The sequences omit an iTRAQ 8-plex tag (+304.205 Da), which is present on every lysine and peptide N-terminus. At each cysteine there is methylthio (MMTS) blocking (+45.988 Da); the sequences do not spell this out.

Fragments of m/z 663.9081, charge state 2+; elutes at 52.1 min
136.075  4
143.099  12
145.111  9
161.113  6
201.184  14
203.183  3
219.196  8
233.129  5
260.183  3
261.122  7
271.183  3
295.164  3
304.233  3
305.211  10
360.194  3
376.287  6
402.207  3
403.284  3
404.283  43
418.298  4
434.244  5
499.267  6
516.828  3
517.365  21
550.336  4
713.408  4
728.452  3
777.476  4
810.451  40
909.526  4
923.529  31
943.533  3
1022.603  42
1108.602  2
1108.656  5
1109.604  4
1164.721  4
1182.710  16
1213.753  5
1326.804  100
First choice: VIPYVRYL, probability 99%
Modifications: only the fixed ones; Calculated mass: 1325.8014 Da; Precursor error: +0.2 ppm; Explained intensity: 61%; Cleavages seen: 5 of 7; Protein: Alpha-S2-casein (CSN1S2, P02663); Residues: 215-222; Taxon: Bos taurus; Measured neutral mass: 1325.802 Da; Residues whose order the peaks leave open: V5-R6, Y7-L8
Explained peaks: 136.075 Imm-Y, 295.164 y2, 305.211 whole tag, 360.194 internal-PYV, 376.287 a1, 404.283 b1, 434.244 y3-NH3, 516.828 b6(2+), 517.365 b2, 550.336 y4, 713.408 y5, 777.476 b4, 810.451 y6, 923.529 y7, 1326.804 parent

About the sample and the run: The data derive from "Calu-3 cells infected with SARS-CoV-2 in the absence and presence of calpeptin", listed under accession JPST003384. Taxon: Homo sapiens. Conditions of this sample: strain: Calu-3; material: cells. Proteolysis: trypsin. Spectra from TripleTOF 5600.